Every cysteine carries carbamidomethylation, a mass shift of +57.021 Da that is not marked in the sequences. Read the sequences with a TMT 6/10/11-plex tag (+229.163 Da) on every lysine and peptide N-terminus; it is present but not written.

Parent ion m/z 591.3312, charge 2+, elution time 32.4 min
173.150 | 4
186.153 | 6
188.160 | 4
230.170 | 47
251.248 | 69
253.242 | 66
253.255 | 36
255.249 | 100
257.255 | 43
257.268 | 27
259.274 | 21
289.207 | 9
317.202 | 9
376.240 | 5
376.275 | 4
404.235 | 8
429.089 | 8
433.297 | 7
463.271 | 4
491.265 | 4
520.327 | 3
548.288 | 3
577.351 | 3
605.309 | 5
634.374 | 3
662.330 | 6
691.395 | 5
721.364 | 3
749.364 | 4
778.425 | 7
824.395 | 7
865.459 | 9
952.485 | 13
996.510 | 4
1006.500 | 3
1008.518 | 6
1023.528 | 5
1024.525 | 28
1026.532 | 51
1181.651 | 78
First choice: SSSGGGSGK
Certainty: 90%
Next best: none close
Modified residues: only the fixed ones; Error: +2.1 ppm; Bond coverage: 8 of 8; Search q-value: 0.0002; Species: Cyprinodon variegatus; Neutral mass: 1180.648 Da
Annotation: 376.275 (y1) | 433.297 (y2) | 520.327 (y3) | 577.351 (y4) | 634.374 (y5) | 691.395 (y6) | 778.425 (y7) | 865.459 (y8) | 317.202 (b1) | 404.235 (b2) | 491.265 (b3) | 548.288 (b4) | 605.309 (b5) | 662.330 (b6) | 749.364 (b7) | 289.207 (a1) | 376.240 (a2) | 463.271 (a3) | 721.364 (a7) | 1181.651 (prec) | 230.170 (cleaved tag)

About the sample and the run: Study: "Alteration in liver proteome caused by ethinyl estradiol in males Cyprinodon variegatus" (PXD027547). Sample organism: Cyprinodon variegatus. Experimental condition: run type: fraction series; material: liver; sex: male; TMT mix: 5 ethinyl estradiol 100 ng/L pools and 5 solvent control (DMSO) pools; time: 7 days exposure. For digestion, trypsin was used. Analysis was carried out on LTQ Orbitrap Elite.